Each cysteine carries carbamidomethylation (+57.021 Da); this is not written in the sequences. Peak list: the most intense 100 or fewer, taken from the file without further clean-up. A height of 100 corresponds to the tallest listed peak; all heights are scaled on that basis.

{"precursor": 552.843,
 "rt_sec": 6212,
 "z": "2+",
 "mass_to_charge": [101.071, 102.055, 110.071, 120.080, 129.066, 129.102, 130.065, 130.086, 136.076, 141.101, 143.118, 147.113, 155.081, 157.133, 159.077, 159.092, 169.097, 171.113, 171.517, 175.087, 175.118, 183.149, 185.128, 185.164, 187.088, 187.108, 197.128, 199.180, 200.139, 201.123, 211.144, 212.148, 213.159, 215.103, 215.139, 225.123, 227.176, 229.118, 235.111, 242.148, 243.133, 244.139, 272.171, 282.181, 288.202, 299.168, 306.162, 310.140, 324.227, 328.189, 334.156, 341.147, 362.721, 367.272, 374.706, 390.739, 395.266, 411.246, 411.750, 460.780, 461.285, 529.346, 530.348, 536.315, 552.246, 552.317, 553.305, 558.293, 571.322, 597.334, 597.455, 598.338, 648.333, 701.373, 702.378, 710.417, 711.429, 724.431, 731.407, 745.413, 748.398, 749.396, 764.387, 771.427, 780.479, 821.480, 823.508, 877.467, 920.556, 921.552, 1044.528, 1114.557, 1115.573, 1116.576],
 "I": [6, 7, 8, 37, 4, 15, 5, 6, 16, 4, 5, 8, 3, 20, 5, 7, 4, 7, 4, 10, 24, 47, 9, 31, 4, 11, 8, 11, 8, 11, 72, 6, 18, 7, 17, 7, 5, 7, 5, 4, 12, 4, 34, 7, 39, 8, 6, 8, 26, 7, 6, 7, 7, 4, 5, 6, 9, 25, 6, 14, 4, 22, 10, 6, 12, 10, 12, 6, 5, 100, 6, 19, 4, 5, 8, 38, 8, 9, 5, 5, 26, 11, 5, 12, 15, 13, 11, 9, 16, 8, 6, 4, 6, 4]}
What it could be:
#1 ALPLLPPDIR (almost certain, 99%)
Share of listed intensity explained: 31% | Bond coverage: 6 of 9 | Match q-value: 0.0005 | Precursor neutral mass: 1103.671 Da
Peak annotations: 157.133 [a2], 175.118 [y1], 185.128 [b2], 282.181 [b3], 288.202 [y2], 299.168 [y5^2], 310.140 [int PPD], 324.227 [int LPL], 367.272 [a4], 395.266 [b4], 460.780 [y8^2], 461.285 [y8^2 13C], 597.334 [y5], 598.338 [y5 13C], 710.417 [y6], 823.508 [y7], 920.556 [y8], 921.552 [y8 13C]

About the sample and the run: The proteins had been digested by trypsin. Instrument = Orbitrap Exploris 480; fragmentation = HCD.